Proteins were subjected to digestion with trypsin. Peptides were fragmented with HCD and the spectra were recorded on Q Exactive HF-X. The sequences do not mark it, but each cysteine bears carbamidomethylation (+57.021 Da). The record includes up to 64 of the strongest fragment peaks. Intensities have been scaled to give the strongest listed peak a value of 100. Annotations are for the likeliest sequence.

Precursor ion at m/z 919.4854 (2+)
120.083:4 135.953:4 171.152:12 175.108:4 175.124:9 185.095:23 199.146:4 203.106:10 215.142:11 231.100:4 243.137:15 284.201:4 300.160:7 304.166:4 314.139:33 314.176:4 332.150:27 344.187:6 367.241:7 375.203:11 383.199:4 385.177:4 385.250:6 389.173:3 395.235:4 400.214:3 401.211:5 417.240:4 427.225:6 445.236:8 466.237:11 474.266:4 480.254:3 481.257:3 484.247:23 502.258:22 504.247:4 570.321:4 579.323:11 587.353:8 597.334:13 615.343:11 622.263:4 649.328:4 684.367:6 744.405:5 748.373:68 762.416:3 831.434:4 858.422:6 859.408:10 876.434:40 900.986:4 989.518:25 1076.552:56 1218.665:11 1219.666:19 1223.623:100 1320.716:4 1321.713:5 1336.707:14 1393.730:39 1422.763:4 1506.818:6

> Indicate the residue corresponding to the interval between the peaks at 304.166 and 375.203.
A residue mass of 71.037, that of alanine (A), matches the observed gap of 71.037.

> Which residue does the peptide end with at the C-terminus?
Arginine, i.e. R.

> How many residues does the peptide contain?
Length: 16 residues.

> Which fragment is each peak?
175.12 -> y1 +R | 304.17 -> y2 +E | 375.20 -> y3 +A | 504.25 -> y4 +E | 748.37 -> y6 +PF | 876.43 -> y7 +Q | 989.52 -> y8 +I | 1076.55 -> y9 +S | 1223.62 -> y10 +F | 1336.71 -> y11 +I | 1393.73 -> y12 +G | 1506.82 -> y13 +L | 203.11 -> b2 +TT | 332.15 -> b3 +E | 445.24 -> b4 +L | 502.26 -> b5 +G | 615.34 -> b6 +I | 762.42 -> b7 +F | 858.42 -> y7-H2O | 859.41 -> y7-NH3 | 185.10 -> b2-H2O | 314.14 -> b3-H2O | 427.23 -> b4-H2O | 484.25 -> b5-H2O | 597.33 -> b6-H2O | 744.41 -> b7-H2O | 831.43 -> b8-H2O | 175.11 -> a2 | 417.24 -> a4 | 474.27 -> a5 | 215.14 -> internal EL-CO | 231.10 -> internal TE | 243.14 -> internal EL | 284.20 -> internal LGI | 300.16 -> internal ELG | 344.19 -> internal TEL | 401.21 -> internal TELG | 120.08 -> Imm-F

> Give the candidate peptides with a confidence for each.
TTELGIFSIQPFEAER (prob. 0.99)

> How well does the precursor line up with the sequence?
theoretical_mz=919.4702; error=+16.6 ppm.

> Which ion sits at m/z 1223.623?
mz=1223.623; ion=y10; description=the last 10 residues (FSIQPFEAER), charge 1+